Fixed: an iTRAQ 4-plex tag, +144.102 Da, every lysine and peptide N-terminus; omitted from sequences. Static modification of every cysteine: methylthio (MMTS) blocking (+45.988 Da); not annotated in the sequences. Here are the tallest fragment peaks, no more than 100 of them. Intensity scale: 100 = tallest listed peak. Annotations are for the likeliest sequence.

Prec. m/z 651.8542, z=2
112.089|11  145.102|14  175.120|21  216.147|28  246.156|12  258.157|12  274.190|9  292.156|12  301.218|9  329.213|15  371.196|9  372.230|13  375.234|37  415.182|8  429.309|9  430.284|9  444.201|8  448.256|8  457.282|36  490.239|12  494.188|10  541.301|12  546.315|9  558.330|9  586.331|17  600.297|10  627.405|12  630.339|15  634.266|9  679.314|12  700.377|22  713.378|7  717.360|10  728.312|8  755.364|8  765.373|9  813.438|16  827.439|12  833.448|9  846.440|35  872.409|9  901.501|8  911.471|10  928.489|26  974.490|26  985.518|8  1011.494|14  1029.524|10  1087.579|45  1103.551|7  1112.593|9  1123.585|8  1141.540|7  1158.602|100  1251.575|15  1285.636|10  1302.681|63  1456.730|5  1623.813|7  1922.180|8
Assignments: 175.120 -> y1, 274.190 -> y2, 375.234 -> y3, 846.440 -> y7, 974.490 -> y8, 1087.579 -> y9, 216.147 -> b1, 457.282 -> b3, 586.331 -> b4, 700.377 -> b5, 928.489 -> b7, 1029.524 -> b8, 911.471 -> b7-NH3, 371.196 -> internal LQE
Sequences that fit:
* ALQENLDTVR, probability 99%
Calculated mass: 1301.7061 Da | Protein match: Prephenate dehydrogenase/arogenate dehydrogenase family protein (DN052_02475, A0A2W1KHQ2) | Species: Acidithiobacillus ferrooxidans

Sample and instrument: The sample derives from Acidithiobacillus ferrooxidans ATCC 53993. Experimental condition: strain: ATCC 53993; material: cells; itraq mix: control (114), adapted to 100 mM CdSO4 (115), 60 min shock in 75 mM CdSO4 (116). Digestion was done with trypsin. These spectra were measured on TripleTOF 5600.